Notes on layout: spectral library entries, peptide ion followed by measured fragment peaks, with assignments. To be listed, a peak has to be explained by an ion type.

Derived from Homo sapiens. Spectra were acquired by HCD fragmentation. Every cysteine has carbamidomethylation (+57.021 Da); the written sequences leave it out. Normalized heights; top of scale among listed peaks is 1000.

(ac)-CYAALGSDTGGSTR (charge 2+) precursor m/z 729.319
143.081   10 [internal AA]; 175.119   40 [y1]; 256.165   18 [internal AAL]; 348.102   12 [b2-H2O]; 366.112   259 [b2]; 419.139   46 [b3-H2O]; 437.149   152 [b3]; 475.731   32 [y10(2+)];
477.242   66 [y5]; 480.195   53 [a4]; 490.177   131 [b4-H2O]; 508.187   98 [b4]; 578.290   208 [y6]; 603.256   79 [b5-H2O]; 621.271   47 [b5]; 693.320   107 [y7];
720.314   57 [precursor-H2O(2+)]; 780.349   187 [y8]; 819.358   48 [y9-H2O]; 837.370   1000 [y9]; 950.454   539 [y10]; 1021.490   285 [y11]; 1092.528   219 [y12]
Confidence: confident, 99%

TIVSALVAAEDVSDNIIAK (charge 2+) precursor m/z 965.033
187.144   191 [a2]; 200.139   91 [y2-H2O]; 215.138   229 [b2]; 218.150   135 [y2]; 258.143   131 [internal VSA]; 272.159   94 [internal SAL]; 296.197   100 [b3-H2O]; 314.207   169 [b3];
331.233   195 [y3]; 371.231   123 [internal IVSA]; 401.235   92 [b4]; 454.265   530 [b5-H2O]; 472.278   158 [b5]; 567.349   190 [b6-H2O]; 585.357   124 [b6]; 666.414   153 [b7-H2O];
760.420   533 [y7]; 974.517   414 [y9]; 1103.551   176 [y10]; 1174.596   907 [y11]; 1245.628   1000 [y12]; 1256.686   954 [b13]; 1344.706   431 [y13]; 1615.867   183 [y16]
Confidence: confident, 99%

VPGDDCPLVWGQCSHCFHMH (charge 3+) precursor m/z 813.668
169.133   336 [a2]; 197.128   184 [b2]; 269.106   161 [y2-H2O]; 270.108   476 [internal PGD]; 287.116   539 [y2]; 385.132   800 [internal PGDD]; 644.233   161 [b6]; 650.741   380 [y10(2+)];
731.277   281 [y5]; 743.774   623 [y11(2+)]; 744.279   662 [y11(2+)+i]; 793.311   156 [y12(2+)]; 826.372   313 [a8]; 854.373   1000 [b8]; 868.329   290 [y6]; 898.377   896 [y14(2+)];
953.438   422 [b9]; 1093.408   148 [y17(2+)]; 1115.387   170 [y8]; 1121.932   283 [y18(2+)]; 1122.430   518 [y18(2+)+i]; 1300.468   545 [y10]; 1301.481   634 [y10+i]; 1486.545   566 [y11];
1487.557   631 [y11+i]
Confidence: confident, 99%